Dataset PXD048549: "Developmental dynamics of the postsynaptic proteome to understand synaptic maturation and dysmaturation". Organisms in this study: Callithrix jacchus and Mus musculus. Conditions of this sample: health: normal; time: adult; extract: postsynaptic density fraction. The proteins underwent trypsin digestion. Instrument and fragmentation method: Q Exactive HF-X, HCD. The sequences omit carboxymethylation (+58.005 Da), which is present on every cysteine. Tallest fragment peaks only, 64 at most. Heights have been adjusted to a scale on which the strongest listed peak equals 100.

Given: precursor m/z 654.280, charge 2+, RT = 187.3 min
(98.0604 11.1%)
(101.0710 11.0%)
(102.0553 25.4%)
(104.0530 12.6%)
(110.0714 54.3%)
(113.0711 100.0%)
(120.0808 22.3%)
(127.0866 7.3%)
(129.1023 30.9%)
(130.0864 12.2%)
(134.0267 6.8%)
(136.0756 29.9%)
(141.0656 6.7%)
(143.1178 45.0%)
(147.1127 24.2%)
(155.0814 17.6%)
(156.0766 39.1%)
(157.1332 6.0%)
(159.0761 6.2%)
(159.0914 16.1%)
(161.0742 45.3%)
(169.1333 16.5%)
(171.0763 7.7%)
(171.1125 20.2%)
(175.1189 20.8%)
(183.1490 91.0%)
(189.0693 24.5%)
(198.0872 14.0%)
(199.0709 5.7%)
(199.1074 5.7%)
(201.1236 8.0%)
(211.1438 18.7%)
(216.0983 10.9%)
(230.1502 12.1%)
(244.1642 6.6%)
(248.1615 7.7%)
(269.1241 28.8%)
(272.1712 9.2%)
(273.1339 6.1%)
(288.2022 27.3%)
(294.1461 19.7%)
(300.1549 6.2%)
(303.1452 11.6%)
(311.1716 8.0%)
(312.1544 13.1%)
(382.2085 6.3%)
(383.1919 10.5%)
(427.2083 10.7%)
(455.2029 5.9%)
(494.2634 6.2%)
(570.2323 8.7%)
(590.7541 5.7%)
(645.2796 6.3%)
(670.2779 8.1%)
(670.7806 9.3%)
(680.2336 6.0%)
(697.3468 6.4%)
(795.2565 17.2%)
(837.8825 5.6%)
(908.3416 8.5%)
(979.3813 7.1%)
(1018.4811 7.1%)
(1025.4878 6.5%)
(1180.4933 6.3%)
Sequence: QSIAIDDCTFH, 99%
Mods: only the fixed ones
Molecular formula: C55H82N14O21S
Calculated mass: 1306.5500 Da
Cleavages seen: 7 of 10
Peptide ends: one end was not made by the enzyme
Order not fixed by the main ion series: Q1-S2, D7-T9
What each peak is:
Imm-H: 110.0714
y1+: 156.0766
Imm-F: 120.0808
y6+: 795.2565
b2-H2O+: 198.0872
b3-NH3+: 312.1544
y2+: 303.1452
a1+: 101.0710
b2+: 216.0983
b4-NH3+: 383.1919
y7+: 908.3416
b3-H2O+: 311.1716
y8+: 979.3813
b4-H2O+: 382.2085
prec-H2O++: 645.2796
int AID: 300.1549
y5+: 680.2336
b2-NH3+: 199.0709